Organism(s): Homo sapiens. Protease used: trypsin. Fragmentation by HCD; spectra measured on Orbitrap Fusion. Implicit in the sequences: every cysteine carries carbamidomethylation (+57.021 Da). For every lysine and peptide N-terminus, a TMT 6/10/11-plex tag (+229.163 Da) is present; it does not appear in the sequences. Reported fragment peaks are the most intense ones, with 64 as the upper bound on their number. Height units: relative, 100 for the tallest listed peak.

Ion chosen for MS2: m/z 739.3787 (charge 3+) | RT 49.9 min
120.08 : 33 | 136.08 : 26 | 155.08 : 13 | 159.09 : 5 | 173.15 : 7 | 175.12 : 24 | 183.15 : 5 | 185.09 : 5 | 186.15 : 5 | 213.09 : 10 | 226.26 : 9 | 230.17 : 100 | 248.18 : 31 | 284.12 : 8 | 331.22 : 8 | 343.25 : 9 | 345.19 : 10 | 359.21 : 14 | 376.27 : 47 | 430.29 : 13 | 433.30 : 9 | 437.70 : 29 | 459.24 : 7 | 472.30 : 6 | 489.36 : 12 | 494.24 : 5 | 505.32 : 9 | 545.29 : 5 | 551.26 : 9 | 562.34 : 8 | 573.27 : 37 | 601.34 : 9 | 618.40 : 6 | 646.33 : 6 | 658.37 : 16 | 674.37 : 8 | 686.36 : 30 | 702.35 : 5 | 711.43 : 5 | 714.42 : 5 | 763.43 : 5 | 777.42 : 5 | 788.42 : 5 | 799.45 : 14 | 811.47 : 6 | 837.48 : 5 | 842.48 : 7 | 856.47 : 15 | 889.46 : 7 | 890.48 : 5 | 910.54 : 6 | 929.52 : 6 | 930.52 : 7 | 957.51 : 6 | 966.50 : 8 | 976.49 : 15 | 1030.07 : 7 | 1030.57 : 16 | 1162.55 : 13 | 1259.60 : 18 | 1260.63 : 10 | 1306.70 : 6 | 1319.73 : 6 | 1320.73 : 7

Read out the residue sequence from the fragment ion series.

Given a precursor m/z of 739.3787 and a charge of 3+, the neutral mass equals 2215.114 Da.

y series, read from the C-terminus, beginning at water plus a proton (19.018):
y1 175.12: +156.10 = R
y 788.42: +613.30 = a gap that this step does not resolve
y 889.46: +101.04 = T
y 976.49: +87.03 = S
y 1162.55: +186.06 = a gap that could be W, or A + D, or E + G
y 1259.60: +97.05 = P
From the final y ion to the full peptide (MH+): 956.52 = a gap that this step does not resolve

The b ions, taken from the N-terminus, build up from a proton (1.007):
b1 345.19: +344.18 = D with the terminal +229.16
b2 459.24: +114.05 = N
b3 573.27: +114.03 = N
b4 686.36: +113.09 = L/I
b5 799.45: +113.09 = L/I
b6 856.47: +57.02 = G
b7 957.51: +101.04 = T

Together the steps give DNNLLGTP[186.06 Da]ST[613.30 Da]R, with each open stretch written as its mass. L is written for L/I.

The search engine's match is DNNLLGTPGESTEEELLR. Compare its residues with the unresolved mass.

Gap 186.06 -> GE (186.064)
Gap 613.30 -> EEELL (613.296)
Peptide mass: 2215.117 Da (calculated).

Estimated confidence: 99%
Peaks accounted for: 175.12 [y1]; 788.42 [y6]; 889.46 [y7]; 976.49 [y8]; 1162.55 [y10]; 1259.60 [y11]; 345.19 [b1]; 459.24 [b2]; 573.27 [b3]; 686.36 [b4]; 799.45 [b5]; 856.47 [b6]; 957.51 [b7]; 545.29 [a3]; 658.37 [a4]; 929.52 [a7]; 284.12 [int. PGE]; 230.17 [whole tag]